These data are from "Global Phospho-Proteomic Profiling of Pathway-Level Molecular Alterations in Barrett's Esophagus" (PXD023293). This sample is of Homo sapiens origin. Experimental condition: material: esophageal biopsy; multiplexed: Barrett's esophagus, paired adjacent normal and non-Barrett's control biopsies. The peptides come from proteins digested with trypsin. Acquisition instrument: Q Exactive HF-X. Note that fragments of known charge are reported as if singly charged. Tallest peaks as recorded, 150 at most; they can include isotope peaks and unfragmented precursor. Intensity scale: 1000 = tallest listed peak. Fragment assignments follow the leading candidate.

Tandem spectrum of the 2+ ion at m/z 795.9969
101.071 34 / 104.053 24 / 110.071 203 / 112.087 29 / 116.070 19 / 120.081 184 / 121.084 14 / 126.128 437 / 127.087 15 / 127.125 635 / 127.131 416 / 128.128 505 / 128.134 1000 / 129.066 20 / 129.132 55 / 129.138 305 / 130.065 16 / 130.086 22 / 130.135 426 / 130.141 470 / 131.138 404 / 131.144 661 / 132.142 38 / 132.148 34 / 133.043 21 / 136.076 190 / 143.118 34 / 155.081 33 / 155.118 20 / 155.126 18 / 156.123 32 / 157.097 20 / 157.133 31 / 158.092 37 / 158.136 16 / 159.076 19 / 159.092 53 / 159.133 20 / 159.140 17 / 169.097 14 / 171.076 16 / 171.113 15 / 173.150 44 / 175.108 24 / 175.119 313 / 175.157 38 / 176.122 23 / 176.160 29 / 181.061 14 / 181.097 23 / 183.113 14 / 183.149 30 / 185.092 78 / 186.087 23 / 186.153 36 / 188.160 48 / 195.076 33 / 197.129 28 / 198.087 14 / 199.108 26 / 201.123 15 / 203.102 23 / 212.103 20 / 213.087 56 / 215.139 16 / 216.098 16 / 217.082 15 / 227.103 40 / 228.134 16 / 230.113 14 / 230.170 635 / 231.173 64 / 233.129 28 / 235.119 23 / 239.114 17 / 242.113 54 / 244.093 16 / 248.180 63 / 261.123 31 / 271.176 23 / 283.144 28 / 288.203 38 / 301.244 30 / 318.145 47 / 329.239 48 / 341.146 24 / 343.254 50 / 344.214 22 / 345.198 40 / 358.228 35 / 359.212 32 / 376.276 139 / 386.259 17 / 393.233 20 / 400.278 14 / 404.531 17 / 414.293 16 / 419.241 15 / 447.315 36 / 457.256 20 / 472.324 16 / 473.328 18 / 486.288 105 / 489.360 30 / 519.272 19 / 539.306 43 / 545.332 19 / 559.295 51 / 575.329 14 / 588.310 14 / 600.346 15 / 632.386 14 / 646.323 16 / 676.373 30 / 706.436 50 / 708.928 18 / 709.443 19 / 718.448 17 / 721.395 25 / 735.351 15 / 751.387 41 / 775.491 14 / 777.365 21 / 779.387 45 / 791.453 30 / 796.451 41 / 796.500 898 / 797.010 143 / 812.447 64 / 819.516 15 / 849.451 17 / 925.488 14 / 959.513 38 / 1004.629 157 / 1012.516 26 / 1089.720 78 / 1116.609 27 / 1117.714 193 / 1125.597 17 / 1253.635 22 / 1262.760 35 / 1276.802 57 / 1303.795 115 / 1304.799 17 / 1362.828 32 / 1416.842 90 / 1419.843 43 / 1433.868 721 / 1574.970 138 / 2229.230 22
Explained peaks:
ion	m/z
Imm-R-NH3	112.087
Imm-F	120.081
Imm-F M+1	121.084
reporter ion	126.128
reporter ion	127.125
reporter ion	127.131
reporter ion	128.128
reporter ion	128.134
reporter ion	129.132
reporter ion	129.138
reporter ion	130.135
reporter ion	130.141
reporter ion	131.138
reporter ion	131.144
reporter ion M+1	132.142
reporter ion M+1	132.148
y1-NH3+	158.092
Imm-W	159.092
y1+	175.119
y1+ M+1	176.122
intact tag	230.170
intact tag M+1	231.173
y2-NH3+	271.176
y2+	288.203
a1+	301.244
b1+	329.239
y3-NH3+	457.256
y6+	791.453
b5+	1004.629
a6+	1089.720
b6+	1117.714
y8+	1262.760
b7+	1303.795
b7+ M+1	1304.799
Putative peptide: (tmt)-VK(tmt)NFGIWLR (high, 98%)
Mods: a TMT 6/10/11-plex tag on the N-terminus and a TMT 6/10/11-plex tag on K2; Monoisotopic mass: 1589.9812 Da; Precursor error: -1.2 ppm; Intensity explained: 58%; Backbone bonds with an ion: 6 of 8; Measured neutral mass: 1589.979 Da